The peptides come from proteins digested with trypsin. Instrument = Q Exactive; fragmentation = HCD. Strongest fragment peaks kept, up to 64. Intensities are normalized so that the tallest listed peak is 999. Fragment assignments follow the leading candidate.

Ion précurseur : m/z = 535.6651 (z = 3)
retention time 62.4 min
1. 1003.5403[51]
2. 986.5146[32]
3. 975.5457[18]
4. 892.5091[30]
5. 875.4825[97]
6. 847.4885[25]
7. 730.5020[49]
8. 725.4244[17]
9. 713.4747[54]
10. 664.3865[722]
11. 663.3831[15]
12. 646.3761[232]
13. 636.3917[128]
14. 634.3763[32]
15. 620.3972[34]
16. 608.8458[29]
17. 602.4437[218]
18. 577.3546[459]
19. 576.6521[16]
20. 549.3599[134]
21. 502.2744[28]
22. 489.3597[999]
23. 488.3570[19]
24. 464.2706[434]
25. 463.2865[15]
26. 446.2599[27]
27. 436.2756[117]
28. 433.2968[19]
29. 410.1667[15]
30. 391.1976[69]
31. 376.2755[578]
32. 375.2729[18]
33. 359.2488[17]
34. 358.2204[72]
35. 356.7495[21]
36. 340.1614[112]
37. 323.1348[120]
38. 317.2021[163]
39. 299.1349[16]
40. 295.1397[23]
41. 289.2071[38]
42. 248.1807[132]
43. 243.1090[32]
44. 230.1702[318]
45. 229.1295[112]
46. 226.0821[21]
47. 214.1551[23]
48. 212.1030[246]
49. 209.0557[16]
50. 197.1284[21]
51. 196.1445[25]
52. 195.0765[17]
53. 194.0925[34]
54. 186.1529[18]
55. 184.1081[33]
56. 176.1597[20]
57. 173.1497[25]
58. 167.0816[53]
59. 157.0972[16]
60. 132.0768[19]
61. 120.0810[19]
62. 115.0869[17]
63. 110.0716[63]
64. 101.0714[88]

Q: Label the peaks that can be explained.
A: immonium Q = 101.0714; immonium F = 120.0810; int. PN-CO = 184.1081; int. PN = 212.1030; cleaved tag = 230.1702; int. NQ = 243.1090; a1 = 289.2071; int. SPN = 299.1349; b1 = 317.2021; int. PNQ = 340.1614; y1-NH3 = 359.2488; y1 = 376.2755; a2 = 436.2756; b2-H2O = 446.2599; b2 = 464.2706; y2 = 489.3597; a3 = 549.3599; b3 = 577.3546; y3 = 602.4437; a4 = 636.3917; b4-H2O = 646.3761; b4 = 664.3865; y4-NH3 = 713.4747; y4 = 730.5020; a6 = 847.4885; b6 = 875.4825; a7 = 975.5457; b7-NH3 = 986.5146; b7 = 1003.5403

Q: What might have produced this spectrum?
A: [TMT6plex]-SFLSPNQILK[TMT6plex] 0.99

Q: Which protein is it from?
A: ATP synthase peripheral stalk subunit OSCP, mitochondrial (Atp5po, Q9DB20), residues 163 to 172.

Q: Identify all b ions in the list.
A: b1, b2, b3, b4, b6 and b7.